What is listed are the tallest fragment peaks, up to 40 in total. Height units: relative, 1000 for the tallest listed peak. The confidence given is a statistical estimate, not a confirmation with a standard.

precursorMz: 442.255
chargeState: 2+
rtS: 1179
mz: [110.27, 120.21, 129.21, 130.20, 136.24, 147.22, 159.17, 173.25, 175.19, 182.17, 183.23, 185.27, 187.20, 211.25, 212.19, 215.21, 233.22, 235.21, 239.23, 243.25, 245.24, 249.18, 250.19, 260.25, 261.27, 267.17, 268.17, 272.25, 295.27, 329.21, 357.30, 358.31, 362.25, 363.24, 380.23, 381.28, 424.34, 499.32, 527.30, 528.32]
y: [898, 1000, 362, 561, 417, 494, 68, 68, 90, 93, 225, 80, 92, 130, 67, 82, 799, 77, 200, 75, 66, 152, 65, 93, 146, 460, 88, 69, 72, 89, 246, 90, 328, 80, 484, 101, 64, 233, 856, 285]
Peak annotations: 147.22 y1 +K, 260.25 y2 +I, 357.30 y3 +P, 267.17 b2 +HE, 380.23 b3 +L, 527.30 b4 +F, 129.21 y1-H2O, 243.25 y2-NH3, 249.18 b2-H2O, 362.25 b3-H2O, 239.23 a2, 499.32 a4, 120.21 Imm-F, 381.28 b3 13C, 528.32 b4 13C
Possible identities:
- HELFPIK, 0.99
Modifications: none; Formula: C43H66N10O10; Backbone bonds with an ion: 5 of 6; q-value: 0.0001; Protein: SPARC (LOC408937, A0A7M7GQ39); Protein positions: 242-248; Neutral mass: 882.495 Da

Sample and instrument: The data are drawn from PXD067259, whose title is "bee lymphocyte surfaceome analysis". The sample derives from Apis mellifera. Sample details: material: hemocytes; extract: cell-surface tryptic shaving peptides. Digested with trypsin. Instrument = Orbitrap Exploris 240; fragmentation = HCD. Fragment masses are of low resolution, good to about 0.5 m/z.